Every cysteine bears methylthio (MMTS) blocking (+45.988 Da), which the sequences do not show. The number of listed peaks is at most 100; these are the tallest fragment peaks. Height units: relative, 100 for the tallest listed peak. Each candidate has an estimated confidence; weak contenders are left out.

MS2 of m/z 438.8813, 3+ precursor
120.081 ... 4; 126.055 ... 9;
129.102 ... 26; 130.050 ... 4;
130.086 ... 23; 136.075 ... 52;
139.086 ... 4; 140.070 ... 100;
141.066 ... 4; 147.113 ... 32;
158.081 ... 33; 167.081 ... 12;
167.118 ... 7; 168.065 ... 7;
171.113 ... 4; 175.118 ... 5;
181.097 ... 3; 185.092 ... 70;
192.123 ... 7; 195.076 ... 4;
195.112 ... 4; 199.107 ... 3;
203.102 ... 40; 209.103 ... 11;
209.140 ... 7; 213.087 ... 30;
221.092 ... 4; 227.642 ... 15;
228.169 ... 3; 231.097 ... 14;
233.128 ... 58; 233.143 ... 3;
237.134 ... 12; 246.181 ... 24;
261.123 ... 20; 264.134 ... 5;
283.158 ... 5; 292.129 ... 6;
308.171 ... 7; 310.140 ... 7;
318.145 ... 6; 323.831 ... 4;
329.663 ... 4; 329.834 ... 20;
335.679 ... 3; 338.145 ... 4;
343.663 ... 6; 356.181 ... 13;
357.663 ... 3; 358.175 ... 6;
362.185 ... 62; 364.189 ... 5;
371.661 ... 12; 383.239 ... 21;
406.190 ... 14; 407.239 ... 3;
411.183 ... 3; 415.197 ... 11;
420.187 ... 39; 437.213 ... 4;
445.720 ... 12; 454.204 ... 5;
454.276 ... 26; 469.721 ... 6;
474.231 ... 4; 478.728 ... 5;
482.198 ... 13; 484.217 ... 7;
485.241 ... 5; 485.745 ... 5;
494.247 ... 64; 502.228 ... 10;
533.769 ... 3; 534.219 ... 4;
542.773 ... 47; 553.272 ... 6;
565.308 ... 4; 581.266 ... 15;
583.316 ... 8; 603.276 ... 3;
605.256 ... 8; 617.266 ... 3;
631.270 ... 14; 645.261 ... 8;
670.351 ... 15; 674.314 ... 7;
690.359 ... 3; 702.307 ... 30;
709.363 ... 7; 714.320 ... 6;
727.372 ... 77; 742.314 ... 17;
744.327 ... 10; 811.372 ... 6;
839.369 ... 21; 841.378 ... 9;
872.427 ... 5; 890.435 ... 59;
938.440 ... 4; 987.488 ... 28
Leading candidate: ETPPYGSEAHVK
How sure: 0.99
Other candidates: none found
Modified residues: none | Elemental formula: C58H87N15O20 | Mass error: -2.4 ppm | Bond coverage: 10 of 11 | Stretches of unproven order: E1-T2
Annotation: 147.113 = y1, 246.181 = y2, 383.239 = y3, 192.123 = y3++, 454.276 = y4, 227.642 = y4++, 583.316 = y5, 670.351 = y6, 335.679 = y6++, 727.372 = y7, 364.189 = y7++, 890.435 = y8, 445.720 = y8++, 987.488 = y9, 494.247 = y9++, 329.834 = y9+++, 542.773 = y10++, 362.185 = y10+++, 231.097 = b2, 129.102 = y1-H2O, 130.086 = y1-NH3, 228.169 = y2-H2O, 565.308 = y5-H2O, 283.158 = y5-H2O++, 709.363 = y7-H2O, 872.427 = y8-H2O, 485.241 = y9-H2O++, 533.769 = y10-H2O++, 213.087 = b2-H2O, 310.140 = b3-H2O, 203.102 = a2, 167.118 = internal PP-CO, 171.113 = internal TP-CO, 181.097 = internal TP-H2O, 195.112 = internal PP, 199.107 = internal TP, 209.103 = internal AH, 209.140 = internal HV-CO, 221.092 = internal YG, 233.128 = internal PY-CO, 237.134 = internal HV, 261.123 = internal PY, 308.171 = internal AHV, 318.145 = internal PYG, 338.145 = internal EAH, 358.175 = internal PPY, 415.197 = internal PPYG, 437.213 = internal EAHV, 502.228 = internal PPYGS, 534.219 = internal PYGSE, 605.256 = internal PYGSEA, 631.270 = internal PPYGSE, 136.075 = immonium Y, 485.745 = y9-H2O++ M+1

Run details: The sample was taken from Marchantia polymorpha. The protease here was trypsin. Data were collected with HCD fragmentation on Orbitrap Exploris 480.